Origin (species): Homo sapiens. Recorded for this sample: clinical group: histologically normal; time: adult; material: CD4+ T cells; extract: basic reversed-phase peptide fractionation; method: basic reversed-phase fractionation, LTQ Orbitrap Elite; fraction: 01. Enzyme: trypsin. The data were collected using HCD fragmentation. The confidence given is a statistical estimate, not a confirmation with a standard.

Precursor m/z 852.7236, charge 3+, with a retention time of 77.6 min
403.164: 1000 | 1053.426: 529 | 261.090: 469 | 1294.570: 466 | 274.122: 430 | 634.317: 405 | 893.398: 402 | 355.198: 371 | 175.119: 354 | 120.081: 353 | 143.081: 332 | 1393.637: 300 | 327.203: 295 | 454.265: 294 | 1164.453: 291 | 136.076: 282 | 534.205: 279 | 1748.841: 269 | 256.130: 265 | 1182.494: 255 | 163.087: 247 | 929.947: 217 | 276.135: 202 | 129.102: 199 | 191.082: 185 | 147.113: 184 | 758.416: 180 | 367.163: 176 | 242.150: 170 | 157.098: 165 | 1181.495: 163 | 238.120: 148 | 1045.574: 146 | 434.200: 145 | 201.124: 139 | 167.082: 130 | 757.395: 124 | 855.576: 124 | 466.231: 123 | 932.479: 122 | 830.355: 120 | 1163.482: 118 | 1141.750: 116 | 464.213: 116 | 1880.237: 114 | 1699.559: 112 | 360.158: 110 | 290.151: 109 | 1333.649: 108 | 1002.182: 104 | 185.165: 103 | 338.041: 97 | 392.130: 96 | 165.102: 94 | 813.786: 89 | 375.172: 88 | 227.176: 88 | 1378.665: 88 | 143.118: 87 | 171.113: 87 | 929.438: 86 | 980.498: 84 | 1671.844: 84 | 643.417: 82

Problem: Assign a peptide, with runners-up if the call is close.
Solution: [Carbamyl]-VMEMFQPSAVVLQC[Carbamidomethyl]GSDSLSGDR (99%)

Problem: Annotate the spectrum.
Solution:
mz,ion
120.081,immonium F
143.081,b1
143.118,int(AV-CO)
171.113,int(AV)
175.119,y1
201.124,int(SL)
238.120,int(PSA-H2O)
242.150,int(LQ)
256.130,int(PSA)
261.090,int(ME)
274.122,b2
276.135,int(FQ)
290.151,y2
355.198,int(PSAV)
375.172,y7++
392.130,int(MEM)
403.164,b3
434.200,y4
454.265,int(PSAVV)
534.205,b4
634.317,y6
893.398,y9
929.438,y18-H2O++
1053.426,y10
1163.482,y11-H2O
1164.453,y11-NH3
1181.495,y11
1294.570,y12
1393.637,y13